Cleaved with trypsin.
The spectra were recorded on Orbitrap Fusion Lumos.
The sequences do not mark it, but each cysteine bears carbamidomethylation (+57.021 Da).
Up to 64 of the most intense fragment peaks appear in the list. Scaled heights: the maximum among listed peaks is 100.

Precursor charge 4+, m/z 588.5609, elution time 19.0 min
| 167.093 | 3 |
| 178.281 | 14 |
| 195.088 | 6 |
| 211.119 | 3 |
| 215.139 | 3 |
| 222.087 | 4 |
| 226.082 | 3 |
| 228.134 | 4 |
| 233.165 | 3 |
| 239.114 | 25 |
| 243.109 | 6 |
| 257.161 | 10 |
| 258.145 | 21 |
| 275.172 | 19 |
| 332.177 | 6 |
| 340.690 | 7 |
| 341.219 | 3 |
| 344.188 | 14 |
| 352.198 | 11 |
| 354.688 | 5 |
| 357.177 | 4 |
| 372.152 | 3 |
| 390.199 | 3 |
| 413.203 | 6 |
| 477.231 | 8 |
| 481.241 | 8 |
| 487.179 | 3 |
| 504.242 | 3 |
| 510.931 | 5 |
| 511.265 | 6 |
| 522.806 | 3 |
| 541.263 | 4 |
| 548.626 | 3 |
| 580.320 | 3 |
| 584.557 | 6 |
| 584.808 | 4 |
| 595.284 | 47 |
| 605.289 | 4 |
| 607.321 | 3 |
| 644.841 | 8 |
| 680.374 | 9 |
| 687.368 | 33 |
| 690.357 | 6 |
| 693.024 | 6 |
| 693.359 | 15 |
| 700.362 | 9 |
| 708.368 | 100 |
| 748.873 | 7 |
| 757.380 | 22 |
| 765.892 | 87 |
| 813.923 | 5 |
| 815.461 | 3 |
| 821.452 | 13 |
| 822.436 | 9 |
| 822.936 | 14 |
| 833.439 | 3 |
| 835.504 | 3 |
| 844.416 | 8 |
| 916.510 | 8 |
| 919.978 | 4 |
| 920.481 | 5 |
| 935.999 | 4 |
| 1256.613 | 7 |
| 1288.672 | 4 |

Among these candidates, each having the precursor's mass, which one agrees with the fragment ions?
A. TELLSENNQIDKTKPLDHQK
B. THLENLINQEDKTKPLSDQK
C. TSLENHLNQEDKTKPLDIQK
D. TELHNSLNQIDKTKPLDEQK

B, peptide THLENLINQEDKTKPLSDQK.

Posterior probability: 99%
Labelled peaks: a2 = 211.119 | int(NL) = 228.134 | b2 = 239.114 | int(NQ) = 243.109 | y2-H2O = 257.161 | y2-NH3 = 258.145 | y2 = 275.172 | int(NLI) = 341.219 | y6 2+ = 344.188 | b3 = 352.198 | b6 2+ = 354.688 | int(LEN) = 357.177 | int(NQE) = 372.152 | y3 = 390.199 | int(PLSD) = 413.203 | y4 = 477.231 | b4 = 481.241 | int(NQED) = 487.179 | y13 3+ = 510.931 | y13 3+ isotope = 511.265 | y9 2+ = 522.806 | int(PLSDQ) = 541.263 | y14 3+ = 548.626 | y10 2+ = 580.320 | b5 = 595.284 | y11 2+ = 644.841 | a6 = 680.374 | y6 = 687.368 | b6-H2O = 690.357 | b18 3+ = 693.024 | b18 3+ isotope = 693.359 | y12-NH3 2+ = 700.362 | b6 = 708.368 | y13-NH3 2+ = 757.380 | y13 2+ = 765.892 | y14-NH3 2+ = 813.923 | y7 = 815.461 | b7 = 821.452 | y14 2+ = 822.436 | y14 2+ isotope = 822.936 | y8 = 916.510 | y16 2+ = 935.999 | y11 = 1288.672